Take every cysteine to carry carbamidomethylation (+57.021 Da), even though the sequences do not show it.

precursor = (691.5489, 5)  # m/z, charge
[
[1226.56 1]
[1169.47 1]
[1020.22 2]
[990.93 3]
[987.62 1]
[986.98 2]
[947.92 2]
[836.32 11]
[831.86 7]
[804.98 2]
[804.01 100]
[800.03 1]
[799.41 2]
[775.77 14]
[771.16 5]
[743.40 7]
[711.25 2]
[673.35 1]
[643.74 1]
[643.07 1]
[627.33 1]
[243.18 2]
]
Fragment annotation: 990.93 y25³⁺; 243.18 b2; 799.41 b7
Leading candidate: LELEEANDK(+8)LANINDK(+8)LDDMYDLIEHEVK(+8)
Conf.: 60%
Not ruled out: nothing close
Observed mass: 3452.708 Da

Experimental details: Sample organism: Staphylococcus aureus subsp. aureus str. Newman. Sample conditions: strain: Newman; material: cells; medium: chemically defined medium without methionine; treatment: methionine addition after methionine deprivation; dose: 10 mM methionine. Peptides were generated by digestion with trypsin. Fragment m/z values are accurate only to about 0.5.